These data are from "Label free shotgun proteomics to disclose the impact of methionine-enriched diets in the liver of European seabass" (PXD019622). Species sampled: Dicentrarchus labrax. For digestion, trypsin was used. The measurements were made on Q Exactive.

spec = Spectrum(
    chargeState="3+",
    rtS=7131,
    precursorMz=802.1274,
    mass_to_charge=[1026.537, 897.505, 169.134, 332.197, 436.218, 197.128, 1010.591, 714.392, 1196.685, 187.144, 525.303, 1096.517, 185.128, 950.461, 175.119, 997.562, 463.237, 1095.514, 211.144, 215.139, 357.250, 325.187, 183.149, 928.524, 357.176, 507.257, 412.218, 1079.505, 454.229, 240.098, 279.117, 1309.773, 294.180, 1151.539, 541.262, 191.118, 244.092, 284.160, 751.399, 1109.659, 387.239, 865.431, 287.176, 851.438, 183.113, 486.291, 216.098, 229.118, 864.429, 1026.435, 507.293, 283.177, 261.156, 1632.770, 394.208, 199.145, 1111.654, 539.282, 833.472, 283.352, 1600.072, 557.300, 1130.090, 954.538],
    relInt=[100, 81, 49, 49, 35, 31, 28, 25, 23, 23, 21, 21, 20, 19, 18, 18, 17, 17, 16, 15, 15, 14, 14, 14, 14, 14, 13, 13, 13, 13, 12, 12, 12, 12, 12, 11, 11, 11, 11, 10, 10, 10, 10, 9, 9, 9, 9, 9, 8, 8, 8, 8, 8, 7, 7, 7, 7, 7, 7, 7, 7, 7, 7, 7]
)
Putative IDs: {"LTPVSAGIIDQLSVLPGKEEPIK": "probable"}
PTMs: none
Intensity explained: 35%
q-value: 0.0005
Protein: WD repeat domain 7 (LOC127370229, A0A8C4DXN0)
Species: Dicentrarchus labrax
Neutral mass: 2403.360 Da
Residues whose order the peaks leave open: L1-T2, P3-V4, S5-I8, I9-Q11, P16-E19, P21-K23
Assignments: 357.25 -> y3+, 486.29 -> y4+, 897.51 -> y8+, 1010.59 -> y9+, 1109.66 -> y10+, 1196.69 -> y11+, 1309.77 -> y12+, 833.47 -> y15++, 997.56 -> y19++, 215.14 -> b2+, 197.13 -> b2-H2O+, 294.18 -> b3-H2O+, 187.14 -> a2+, 216.10 -> internal SAG, 283.18 -> internal PGK, 284.16 -> internal PVS, 357.18 -> internal IDQ, 412.22 -> internal PGKE, 525.30 -> internal PVSAGI, 541.26 -> internal PGKEE